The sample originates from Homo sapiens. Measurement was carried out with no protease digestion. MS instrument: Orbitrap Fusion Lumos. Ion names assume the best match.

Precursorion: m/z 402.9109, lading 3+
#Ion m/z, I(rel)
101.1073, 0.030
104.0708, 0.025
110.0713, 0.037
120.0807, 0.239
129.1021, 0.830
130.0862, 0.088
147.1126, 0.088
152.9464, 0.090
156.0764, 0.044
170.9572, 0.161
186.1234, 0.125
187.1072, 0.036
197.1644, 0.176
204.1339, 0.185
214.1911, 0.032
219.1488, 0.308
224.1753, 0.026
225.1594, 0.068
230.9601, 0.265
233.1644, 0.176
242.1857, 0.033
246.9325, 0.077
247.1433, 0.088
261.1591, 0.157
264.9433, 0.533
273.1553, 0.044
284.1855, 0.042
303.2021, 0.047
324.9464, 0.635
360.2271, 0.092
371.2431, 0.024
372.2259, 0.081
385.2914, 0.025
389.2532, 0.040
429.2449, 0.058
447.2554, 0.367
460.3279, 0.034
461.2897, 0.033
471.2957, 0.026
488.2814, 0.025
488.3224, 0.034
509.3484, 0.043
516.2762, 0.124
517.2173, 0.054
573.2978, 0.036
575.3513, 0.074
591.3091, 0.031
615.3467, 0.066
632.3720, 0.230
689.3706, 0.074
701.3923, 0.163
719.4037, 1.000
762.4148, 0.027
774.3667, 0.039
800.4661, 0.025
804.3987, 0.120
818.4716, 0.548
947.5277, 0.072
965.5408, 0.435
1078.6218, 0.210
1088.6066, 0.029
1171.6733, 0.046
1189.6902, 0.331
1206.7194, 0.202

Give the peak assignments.
147.1126 y1 +K | 204.1339 y2 +G | 303.2021 y3 +V | 360.2271 y4 +G | 447.2554 y5 +S | 719.4037 y8 +SGK | 818.4716 y9 +V | 965.5408 y10 +F | 1078.6218 y11 +I | 242.1857 b2 +KI | 389.2532 b3 +F | 488.3224 b4 +V | 575.3513 b5 +S | 632.3720 b6 +G | 129.1021 y1-H2O | 130.0862 y1-NH3 | 187.1072 y2-NH3 | 429.2449 y5-H2O | 701.3923 y8-H2O | 800.4661 y9-H2O | 947.5277 y10-H2O | 224.1753 b2-H2O | 225.1594 b2-NH3 | 371.2431 b3-H2O | 372.2259 b3-NH3 | 186.1234 b3-H2O++ | 471.2957 b4-NH3 | 615.3467 b6-NH3 | 101.1073 a1 | 214.1911 a2 | 460.3279 a4 | 1206.7194 parent | 219.1488 internal-FV-CO | 233.1644 internal-IF-CO | 247.1433 internal-FV | 261.1591 internal-IF | 273.1553 internal-SGK | 120.0807 imm F

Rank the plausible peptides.
KIFVSGKSGVGK - near certain, 99%

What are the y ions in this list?
y1, y2, y3, y4, y5, y8, y9, y10 and y11.

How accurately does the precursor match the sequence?
Error -1.9 ppm vs. calculated m/z 402.9117.

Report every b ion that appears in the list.
b2, b3, b4, b5 and b6.